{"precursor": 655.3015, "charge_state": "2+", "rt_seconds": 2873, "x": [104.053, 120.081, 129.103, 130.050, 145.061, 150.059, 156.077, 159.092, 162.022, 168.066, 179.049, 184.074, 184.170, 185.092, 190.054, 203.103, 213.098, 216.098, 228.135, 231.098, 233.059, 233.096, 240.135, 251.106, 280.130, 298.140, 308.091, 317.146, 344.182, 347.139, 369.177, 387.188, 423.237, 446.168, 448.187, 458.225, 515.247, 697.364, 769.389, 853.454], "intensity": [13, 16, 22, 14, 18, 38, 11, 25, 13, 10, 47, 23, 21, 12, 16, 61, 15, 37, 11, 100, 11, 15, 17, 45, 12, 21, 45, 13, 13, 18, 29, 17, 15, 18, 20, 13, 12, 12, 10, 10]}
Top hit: TELNGDTITNTM
Certainty: very high
Other candidates: n/a
Mods: none | Precursor error: +1.3 ppm | Explained intensity: 43% | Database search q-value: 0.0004 | Source protein: Fatty acid-binding protein, liver (Fabp1, P12710)
Peak annotations:
immonium M: 104.053
y1: 150.059
a2: 203.103
b2: 231.098
y2-H2O: 233.096
y2: 251.106
internal TNT: 317.146
b3: 344.182
y3-H2O: 347.139
internal GDTI: 387.188
y4-H2O: 448.187
b4: 458.225
b5: 515.247

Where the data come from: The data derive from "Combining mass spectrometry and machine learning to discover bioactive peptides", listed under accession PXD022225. Species of origin: Mus musculus. No digest: the peptides were measured without adding a protease. Fragmentation mode: HCD.